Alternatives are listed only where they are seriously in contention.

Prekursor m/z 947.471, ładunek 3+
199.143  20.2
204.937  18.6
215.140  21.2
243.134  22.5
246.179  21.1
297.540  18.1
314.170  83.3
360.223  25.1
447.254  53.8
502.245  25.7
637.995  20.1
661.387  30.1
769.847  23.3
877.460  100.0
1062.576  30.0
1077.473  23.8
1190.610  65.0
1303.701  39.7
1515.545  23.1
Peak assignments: {"y2 +VK": 246.179, "y3 +N": 360.223, "y4 +S": 447.254, "y6 +TL": 661.387, "y8 +SE": 877.460, "y11 +ELA": 1190.610, "y12 +I": 1303.701, "b2 +VV": 199.143, "b3 +D": 314.170, "b11": 1077.473, "TL internal": 215.140, "IE internal": 243.134}
Candidate sequences:
#1 VVDVSYGGENGFNQAIELASETLSNVK 0.90
Intensity explained: 76%; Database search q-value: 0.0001; Protein match: eRF1/Pelota-like N-terminal domain-containing protein (ASPBRDRAFT_58106, A0A1L9UAQ8); Residues: 254-280; Protein's organism: Aspergillus brasiliensis; Neutral mass: 2839.391 Da

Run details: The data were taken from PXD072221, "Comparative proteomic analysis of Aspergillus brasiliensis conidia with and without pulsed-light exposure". The analysed material came from Aspergillus brasiliensis CBS 101740. The sample: strain: CBS 101740; material: conidia; treatment: untreated control; dose: 0 J/cm2. Digestion of the proteins employed trypsin. Acquired on Q Exactive HF.